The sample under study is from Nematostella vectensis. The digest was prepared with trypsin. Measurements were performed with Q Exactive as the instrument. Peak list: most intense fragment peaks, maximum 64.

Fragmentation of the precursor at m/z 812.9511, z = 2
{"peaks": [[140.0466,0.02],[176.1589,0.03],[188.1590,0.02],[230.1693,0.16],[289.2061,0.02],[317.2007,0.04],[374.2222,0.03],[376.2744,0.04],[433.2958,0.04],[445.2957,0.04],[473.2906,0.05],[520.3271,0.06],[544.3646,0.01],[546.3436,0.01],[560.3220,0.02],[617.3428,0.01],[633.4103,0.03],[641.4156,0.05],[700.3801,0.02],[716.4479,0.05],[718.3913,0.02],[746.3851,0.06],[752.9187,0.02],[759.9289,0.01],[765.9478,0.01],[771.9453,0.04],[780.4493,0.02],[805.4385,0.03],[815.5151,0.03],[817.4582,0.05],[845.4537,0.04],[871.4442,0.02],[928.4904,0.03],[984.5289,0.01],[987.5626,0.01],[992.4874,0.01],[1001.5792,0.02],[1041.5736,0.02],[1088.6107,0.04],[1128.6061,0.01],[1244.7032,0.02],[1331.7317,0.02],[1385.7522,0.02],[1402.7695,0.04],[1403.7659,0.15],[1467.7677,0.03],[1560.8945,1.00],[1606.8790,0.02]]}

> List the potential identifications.
(tmt)-SGVSGEVM(ox)ISGK(tmt)
Est. probability: 0.99

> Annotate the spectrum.
230.1693 whole tag | 746.3851 b6 | 520.3271 y3 | 817.4582 a7 | 716.4479 y5-CH4SO | 473.2906 b3 | 845.4537 b7 | 1088.6107 y9-CH4SO | 433.2958 y2 | 317.2007 b1 | 445.2957 a3 | 376.2744 y1 | 928.4904 b8-CH4SO | 374.2222 b2 | 815.5151 y6-CH4SO | 633.4103 y4 | 1041.5736 b9-CH4SO | 560.3220 b4 | 1001.5792 y8-CH4SO | 718.3913 a6 | 289.2061 a1 | 780.4493 y5 | 1244.7032 y11-CH4SO | 1128.6061 b10-CH4SO | 992.4874 b8 | 617.3428 b5

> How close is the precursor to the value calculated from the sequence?
Calculation gives m/z 812.9527, hence an error of -1.9 ppm.